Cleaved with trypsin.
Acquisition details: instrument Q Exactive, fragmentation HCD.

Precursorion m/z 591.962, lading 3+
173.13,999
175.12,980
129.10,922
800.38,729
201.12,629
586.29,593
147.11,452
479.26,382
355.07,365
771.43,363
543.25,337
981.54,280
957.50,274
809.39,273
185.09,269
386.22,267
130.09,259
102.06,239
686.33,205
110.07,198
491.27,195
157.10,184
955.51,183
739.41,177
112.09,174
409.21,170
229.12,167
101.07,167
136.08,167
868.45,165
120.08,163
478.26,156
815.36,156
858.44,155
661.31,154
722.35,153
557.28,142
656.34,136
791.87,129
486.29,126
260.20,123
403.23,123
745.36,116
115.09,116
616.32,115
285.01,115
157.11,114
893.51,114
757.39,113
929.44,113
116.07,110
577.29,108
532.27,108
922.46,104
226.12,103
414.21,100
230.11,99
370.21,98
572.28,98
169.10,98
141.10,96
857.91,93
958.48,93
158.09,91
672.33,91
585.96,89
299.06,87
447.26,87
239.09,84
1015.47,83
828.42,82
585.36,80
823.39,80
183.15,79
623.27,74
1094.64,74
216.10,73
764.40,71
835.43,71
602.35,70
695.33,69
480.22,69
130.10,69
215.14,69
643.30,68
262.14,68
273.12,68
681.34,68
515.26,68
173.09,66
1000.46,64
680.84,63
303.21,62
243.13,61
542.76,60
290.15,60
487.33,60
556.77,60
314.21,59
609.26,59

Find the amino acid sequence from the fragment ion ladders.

Precursor record: m/z 591.962 | charge 3+ | neutral mass 1772.864 Da.

In the y series, reading runs from the C-terminus and begins at water plus a proton (19.018):
y1 175.12: +156.10 = R
y2 290.15: +115.03 = D
y3 403.23: +113.08 = L/I
y4 532.27: +129.04 = E
y5 661.31: +129.04 = E
Intact peptide (MH+) less the final y ion: 1112.56 = an open gap

b series, reading in from the N-terminus, initial value a proton (1.007):
b 414.21: +413.20 = an open gap
b 543.25: +129.04 = E
b 656.34: +113.09 = L/I
b 757.39: +101.05 = T
b 828.42: +71.03 = A

From b 828.42, y 661.31 and the neutral mass: 285.15 = a gap consistent with E + R, or V + W

Together the steps give [413.20]ELTA[285.15]EELDR, with each open stretch written as its mass. Read L as L or I.

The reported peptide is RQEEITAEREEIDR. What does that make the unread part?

413.20: RQE, 413.202 by calculation
285.15: ER, 285.144 by calculation
Total: 1772.865 Da calculated, 1772.864 Da from the precursor.

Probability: 0.99
Interpreted peaks:
immonium Q 101.07
immonium E 102.06
immonium R-NH3 112.09
y1-H2O+ 157.11
y1-NH3+ 158.09
y1+ 175.12
y2-NH3+ 273.12
y2+ 290.15
a3+ 386.22
y3+ 403.23
y6++ 409.21
b3+ 414.21
a4+ 515.26
y4+ 532.27
b4+ 543.25
b9++ 557.28
prec-H2O+++ 585.96
prec-NH3+++ 586.29
y10++ 616.32
y5-H2O+ 643.30
b5+ 656.34
y5+ 661.31
y11-NH3++ 672.33
y11++ 680.84
y11++ isotope 681.34
b11++ 686.33
y12++ 745.36
b6+ 757.39
b13-NH3++ 791.87
b13++ 800.38
y13++ 809.39
b7+ 828.42
y7-NH3+ 929.44
y8-NH3+ 1000.46